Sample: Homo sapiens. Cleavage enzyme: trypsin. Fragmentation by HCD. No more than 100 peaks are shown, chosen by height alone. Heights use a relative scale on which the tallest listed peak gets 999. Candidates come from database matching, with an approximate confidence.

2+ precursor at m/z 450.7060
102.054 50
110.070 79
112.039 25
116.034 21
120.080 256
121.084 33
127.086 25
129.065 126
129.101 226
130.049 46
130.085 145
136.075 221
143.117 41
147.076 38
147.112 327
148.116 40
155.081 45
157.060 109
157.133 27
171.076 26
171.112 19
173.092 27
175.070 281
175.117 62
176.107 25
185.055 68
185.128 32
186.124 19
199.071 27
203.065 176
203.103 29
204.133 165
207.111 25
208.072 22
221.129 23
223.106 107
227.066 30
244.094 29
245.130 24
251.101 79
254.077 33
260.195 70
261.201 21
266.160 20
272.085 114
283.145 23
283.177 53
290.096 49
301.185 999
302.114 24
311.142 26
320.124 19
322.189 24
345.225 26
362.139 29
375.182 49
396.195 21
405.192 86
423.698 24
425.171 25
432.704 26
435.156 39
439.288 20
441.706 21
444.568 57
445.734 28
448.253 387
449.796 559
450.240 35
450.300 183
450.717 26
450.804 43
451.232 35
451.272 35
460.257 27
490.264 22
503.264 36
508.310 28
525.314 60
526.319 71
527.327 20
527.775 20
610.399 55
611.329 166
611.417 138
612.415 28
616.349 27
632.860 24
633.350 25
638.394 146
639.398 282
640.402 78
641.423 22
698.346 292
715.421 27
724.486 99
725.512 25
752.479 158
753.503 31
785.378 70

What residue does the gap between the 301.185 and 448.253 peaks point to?
Between the peaks lies a gap of 147.068, matching phenylalanine (F), for which the residue mass is 147.068.

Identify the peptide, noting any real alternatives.
N[Deamidated]SSYFPGK
Probability correct: 0.99

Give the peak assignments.
120.080 imm F; 121.084 imm F isotope; 127.086 int. PG-CO; 129.101 y1-H2O; 130.085 y1-NH3; 136.075 imm Y; 147.112 y1; 148.116 y1 isotope; 155.081 int. PG; 175.070 a2; 185.055 b2-H2O; 186.124 y2-H2O; 203.065 b2; 204.133 y2; 223.106 int. SY-CO; 251.101 int. SY; 272.085 b3-H2O; 283.177 y3-H2O; 290.096 b3; 301.185 y3; 448.253 y4; 698.346 y6; 785.378 y7

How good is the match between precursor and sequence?
Against the calculated m/z of 450.7085, the error is -5.6 ppm.

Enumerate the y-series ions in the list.
y1, y2, y3, y4, y6 and y7.